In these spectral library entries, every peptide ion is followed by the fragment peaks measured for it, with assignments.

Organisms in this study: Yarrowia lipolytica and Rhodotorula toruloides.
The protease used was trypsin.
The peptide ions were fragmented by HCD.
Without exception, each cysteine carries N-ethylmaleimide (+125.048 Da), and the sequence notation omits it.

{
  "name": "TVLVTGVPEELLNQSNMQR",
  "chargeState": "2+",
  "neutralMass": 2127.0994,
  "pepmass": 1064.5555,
  "mz_array": [162.07, 162.09, 173.13, 178.31, 201.12, 213.16, 229.12, 240.13, 258.14, 296.20, 314.21, 329.22, 341.18, 342.20, 356.14, 357.21, 368.25, 371.23, 385.28, 395.27, 413.27, 434.22, 440.25, 442.30, 452.28, 454.26, 458.26, 467.32, 469.23, 470.30, 472.28, 496.31, 508.31, 514.32, 526.32, 535.32, 539.32, 543.35, 548.26, 553.33, 571.34, 624.41, 634.39, 635.29, 642.42, 652.40, 670.41, 729.85, 763.35, 801.42, 877.39, 990.48, 1103.56, 1232.60, 1361.65, 1440.69, 1441.67, 1458.70, 1557.76, 1600.82, 1601.83, 1614.79, 1715.83, 1814.90],
  "intensity_array": [3, 1, 4, 2, 7, 2, 2, 2, 2, 2, 13, 2, 2, 1, 1, 2, 1, 2, 1, 1, 4, 1, 3, 2, 1, 3, 3, 1, 1, 3, 2, 1, 1, 2, 1, 2, 1, 2, 1, 12, 11, 1, 1, 4, 2, 7, 6, 7, 2, 1, 6, 5, 4, 3, 2, 2, 4, 100, 3, 1, 3, 10, 10, 2],
  "ann": ["", "", "a2", "", "b2", "int VL", "", "int VTG-H2O", "int VTG", "b3-H2O", "b3", "", "", "", "int PEE", "int VTGV", "", "int LVTG", "a4", "b4-H2O", "b4", "y3", "", "", "", "", "", "", "int PEEL", "", "", "b5-H2O", "", "b5", "", "", "", "a6", "y4", "b6-H2O", "b6", "", "", "y5", "a7", "b7-H2O", "b7", "y12++", "y6", "", "y7", "y8", "y9", "y10", "y11", "y12-H2O", "y12-NH3", "y12", "y13", "", "", "y14", "y15", "y16"]
}
Match probability: 99%

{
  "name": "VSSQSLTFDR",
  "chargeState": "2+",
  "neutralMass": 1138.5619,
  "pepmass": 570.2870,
  "mz_array": [110.07, 120.08, 129.10, 130.09, 136.08, 141.10, 147.11, 159.11, 169.10, 175.12, 177.10, 178.32, 185.17, 187.11, 205.10, 216.10, 256.13, 285.09, 285.12, 286.11, 311.14, 339.13, 352.17, 356.13, 372.15, 373.19, 377.22, 394.21, 421.19, 424.72, 433.72, 437.22, 441.22, 447.23, 448.40, 467.74, 468.24, 468.73, 477.24, 494.24, 496.26, 503.24, 506.26, 511.75, 514.28, 538.27, 552.28, 560.78, 601.31, 651.35, 700.38, 720.37, 738.38, 739.37, 748.36, 787.41, 849.42, 866.44, 867.43, 934.49, 953.47, 991.50, 1022.50, 1040.50],
  "intensity_array": [12, 59, 9, 5, 8, 5, 8, 28, 7, 27, 5, 15, 5, 30, 15, 25, 14, 5, 8, 5, 5, 5, 7, 21, 5, 6, 5, 12, 7, 9, 5, 17, 5, 9, 6, 20, 31, 8, 6, 6, 15, 7, 6, 8, 11, 50, 5, 6, 45, 39, 17, 6, 100, 10, 7, 42, 12, 30, 5, 13, 88, 13, 9, 55],
  "ann": ["", "Imm-F", "", "", "", "", "", "a2", "b2-H2O", "y1", "", "", "", "b2", "", "int SQ", "b3-H2O", "", "", "", "", "", "", "", "", "", "", "", "", "y7-H2O++", "y7++", "y3", "", "", "", "", "y8-H2O++", "y8-NH3++", "y8++", "", "", "", "", "y9-H2O++", "", "y4", "", "", "", "y5", "", "y6-H2O", "y6", "", "", "", "y7-NH3", "y7", "", "", "y8", "", "y9-H2O", "y9"]
}
Match probability: 99%

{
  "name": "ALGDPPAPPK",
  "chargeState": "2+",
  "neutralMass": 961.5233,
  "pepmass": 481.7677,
  "mz_array": [110.07, 136.07, 147.11, 157.13, 171.11, 185.13, 242.15, 244.16, 266.15, 286.14, 303.68, 323.21, 341.22, 357.18, 363.20, 373.22, 412.25, 438.20, 446.25, 451.24, 454.23, 472.76, 478.26, 509.31, 588.35, 606.36, 622.32, 633.33, 719.38, 721.39, 778.41, 891.49],
  "intensity_array": [4, 1, 1, 68, 1, 27, 6, 4, 3, 5, 11, 2, 31, 10, 1, 1, 1, 1, 3, 2, 1, 1, 2, 5, 7, 100, 5, 3, 1, 4, 56, 2],
  "ann": ["", "", "y1", "a2", "int LG", "b2", "b3", "y2", "int PPA", "int LGD", "y6++", "y3-H2O", "y3", "b4", "int PPAP", "", "y4", "", "y9++", "", "b5", "p-H2O++", "", "y5", "", "y6", "b7", "", "b8", "y7", "y8", "y9"]
}
Match probability: 99%